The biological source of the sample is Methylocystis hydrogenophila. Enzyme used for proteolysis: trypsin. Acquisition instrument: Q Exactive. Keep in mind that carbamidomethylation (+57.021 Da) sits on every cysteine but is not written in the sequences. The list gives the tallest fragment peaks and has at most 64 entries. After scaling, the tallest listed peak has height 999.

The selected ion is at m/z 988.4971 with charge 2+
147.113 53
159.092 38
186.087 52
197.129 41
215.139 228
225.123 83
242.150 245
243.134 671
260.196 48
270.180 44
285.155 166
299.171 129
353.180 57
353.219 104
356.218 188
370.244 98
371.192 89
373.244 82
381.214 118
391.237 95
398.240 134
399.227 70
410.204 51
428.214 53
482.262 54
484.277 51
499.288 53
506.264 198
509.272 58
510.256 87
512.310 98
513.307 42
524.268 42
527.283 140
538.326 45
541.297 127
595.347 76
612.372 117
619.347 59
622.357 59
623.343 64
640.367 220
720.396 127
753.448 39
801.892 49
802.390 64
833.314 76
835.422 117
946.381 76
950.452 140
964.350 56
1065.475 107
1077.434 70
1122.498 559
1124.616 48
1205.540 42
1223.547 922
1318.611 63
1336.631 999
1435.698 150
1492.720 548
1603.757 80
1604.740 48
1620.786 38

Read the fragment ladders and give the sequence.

The precursor at m/z 988.4971, charge 2+, has a neutral mass of 1974.980 Da.

y ions in order from the C-terminus, measured from water plus a proton (19.018):
y1 147.113: +128.095 = K
y2 260.196: +113.083 = L/I
y3 391.237: +131.041 = M
y4 506.264: +115.027 = D
y5 619.347: +113.083 = L/I
y6 720.396: +101.049 = T
y7 835.422: +115.026 = D
y8 950.452: +115.030 = D
y9 1065.475: +115.023 = D
y10 1122.498: +57.023 = G
y11 1223.547: +101.049 = T
y12 1336.631: +113.084 = L/I
y13 1435.698: +99.067 = V
y14 1492.720: +57.022 = G
y15 1620.786: +128.066 = Q
Delta (MH+ - last y): 355.20 = a gap that this step does not resolve

From the N-terminus, the b series, with one proton (1.007) as its origin:
b2 243.134: +242.127 = a gap consistent with E + L/I, or K + N
b3 356.218: +113.084 = L/I
b4 484.277: +128.059 = Q
b5 541.297: +57.020 = G
b6 640.367: +99.070 = V
b7 753.448: +113.081 = L/I

Together the steps give <242.127>LQGVLTGDDDTLDMLK, with each open stretch written as its mass. Mass does not tell L from I, so L stands for either.

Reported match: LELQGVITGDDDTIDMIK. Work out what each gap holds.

- LE: calculated 242.127, observed 242.127
Peptide mass: 1974.982 Da (calculated).

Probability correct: 99%
Labelled peaks: y1 147.113, y2 260.196, y3 391.237, y4 506.264, y5 619.347, y6 720.396, y7 835.422, y8 950.452, y9 1065.475, y10 1122.498, y11 1223.547, y12 1336.631, y13 1435.698, y14 1492.720, y15 1620.786, b2 243.134, b3 356.218, b4 484.277, b5 541.297, b6 640.367, b7 753.448, y11-18 1205.540, y12-18 1318.611, y15-17 1603.757, y15-18^2+ 801.892, b2-18 225.123, b5-17 524.268, b6-18 622.357, b6-17 623.343, a2 215.139, a5 513.307, a6 612.372, internal QG 186.087, internal LQ 242.150, internal GVI 270.180, internal QGV 285.155, internal LQG 299.171, internal ELQ-18 353.180, internal ELQ 371.192, internal LQGV 398.240, internal ELQG 428.214, y15-18^2+ isotope 802.390